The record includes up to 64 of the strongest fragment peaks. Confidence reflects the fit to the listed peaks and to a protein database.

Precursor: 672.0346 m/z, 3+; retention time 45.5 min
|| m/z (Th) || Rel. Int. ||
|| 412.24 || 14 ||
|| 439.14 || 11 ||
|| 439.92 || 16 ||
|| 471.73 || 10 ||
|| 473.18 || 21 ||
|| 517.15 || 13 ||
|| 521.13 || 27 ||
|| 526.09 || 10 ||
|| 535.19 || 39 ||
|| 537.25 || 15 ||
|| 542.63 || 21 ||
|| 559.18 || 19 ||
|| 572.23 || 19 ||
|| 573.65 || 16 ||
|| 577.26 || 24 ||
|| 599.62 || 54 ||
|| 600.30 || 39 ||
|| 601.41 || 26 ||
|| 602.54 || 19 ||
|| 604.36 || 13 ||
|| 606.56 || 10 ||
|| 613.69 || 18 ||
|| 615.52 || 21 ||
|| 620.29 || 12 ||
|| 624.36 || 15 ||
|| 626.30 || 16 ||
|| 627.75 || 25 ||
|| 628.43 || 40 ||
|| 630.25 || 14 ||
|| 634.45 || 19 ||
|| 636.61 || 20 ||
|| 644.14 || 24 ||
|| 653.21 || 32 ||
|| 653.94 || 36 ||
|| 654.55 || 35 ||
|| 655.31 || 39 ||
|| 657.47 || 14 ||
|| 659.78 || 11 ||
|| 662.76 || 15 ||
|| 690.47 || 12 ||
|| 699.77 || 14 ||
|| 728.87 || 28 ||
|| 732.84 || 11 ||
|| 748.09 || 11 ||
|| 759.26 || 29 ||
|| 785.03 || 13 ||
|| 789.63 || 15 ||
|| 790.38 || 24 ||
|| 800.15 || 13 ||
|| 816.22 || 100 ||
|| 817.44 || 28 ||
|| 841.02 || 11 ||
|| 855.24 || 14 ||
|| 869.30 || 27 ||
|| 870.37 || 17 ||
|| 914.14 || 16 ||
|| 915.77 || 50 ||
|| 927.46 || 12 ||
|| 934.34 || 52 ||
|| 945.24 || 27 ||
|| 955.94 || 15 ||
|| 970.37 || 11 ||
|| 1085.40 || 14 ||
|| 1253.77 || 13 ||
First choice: KTAEDALALGVEGPLMASLK 90%
Chemical formula: C88H152N22O29S | Calculated mass: 2013.0816 Da | Precursor mass error: +0.2 ppm | Explained intensity: 28% | Protein: Tetratricopeptide TPR_2 repeat protein (Amuc_1240, B2URI0) | Residues: 696-715 | Species: Akkermansia muciniphila | Precursor neutral mass: 2013.082 Da
Identified fragments: y9++ at 473.18, b11++ at 535.19, b12++ at 599.62, b13++ at 628.43, y14++ at 699.77, y7 at 759.26, b8 at 800.15, y8 at 816.22, b19++ at 934.34, y9 at 945.24, b10 at 970.37

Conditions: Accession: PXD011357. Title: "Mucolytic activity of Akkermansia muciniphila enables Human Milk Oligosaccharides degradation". The sample was prepared from Akkermansia muciniphila ATCC BAA-835. Sample conditions: strain: Muc T (ATCC BAA-835); material: cells; genotype: wild type; medium: basal medium with 0.5% purified mucin; time: 15 h. Digest: trypsin. Instrument = LTQ Orbitrap; fragmentation = CID. Expect fragment mass errors of up to 0.5 m/z.